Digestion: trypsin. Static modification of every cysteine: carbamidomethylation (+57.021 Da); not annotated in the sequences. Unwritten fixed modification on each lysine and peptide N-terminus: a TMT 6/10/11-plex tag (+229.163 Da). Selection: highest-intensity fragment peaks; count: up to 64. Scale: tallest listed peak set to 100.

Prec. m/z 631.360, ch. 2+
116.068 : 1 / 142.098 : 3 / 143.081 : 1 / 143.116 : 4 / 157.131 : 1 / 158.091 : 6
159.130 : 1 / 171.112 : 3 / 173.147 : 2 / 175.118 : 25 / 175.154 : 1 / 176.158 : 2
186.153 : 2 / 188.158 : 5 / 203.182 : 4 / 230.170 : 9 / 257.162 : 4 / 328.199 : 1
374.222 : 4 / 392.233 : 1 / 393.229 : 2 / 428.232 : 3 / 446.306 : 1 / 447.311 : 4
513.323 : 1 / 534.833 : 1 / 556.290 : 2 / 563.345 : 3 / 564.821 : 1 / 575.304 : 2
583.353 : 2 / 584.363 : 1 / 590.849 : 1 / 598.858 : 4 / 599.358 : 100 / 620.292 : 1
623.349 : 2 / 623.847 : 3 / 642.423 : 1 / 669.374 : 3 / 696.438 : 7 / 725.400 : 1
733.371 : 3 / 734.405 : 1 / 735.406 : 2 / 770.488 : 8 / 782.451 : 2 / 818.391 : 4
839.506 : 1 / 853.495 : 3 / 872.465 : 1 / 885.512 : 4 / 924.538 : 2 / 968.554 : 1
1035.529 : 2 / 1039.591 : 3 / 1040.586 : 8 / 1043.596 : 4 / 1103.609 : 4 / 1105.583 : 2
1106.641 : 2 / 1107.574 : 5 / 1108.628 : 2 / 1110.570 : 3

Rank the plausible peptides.
M[Oxidation]DQLLAAVR, near certain, 99%

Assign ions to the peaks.
158.091 [y1-NH3], 175.118 [y1], 230.170 [whole tag], 257.162 [y2-NH3], 328.199 [y3-NH3], 428.232 [b2-CH4SO], 556.290 [b3-CH4SO], 599.358 [precursor-CH4SO 2+], 620.292 [b3], 642.423 [y6], 669.374 [b4-CH4SO], 733.371 [b4], 770.488 [y7], 853.495 [b6-CH4SO], 885.512 [y8], 924.538 [b7-CH4SO]

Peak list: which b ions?
b3 and b4.

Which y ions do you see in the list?
y1, y6, y7 and y8.

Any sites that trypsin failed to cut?
None.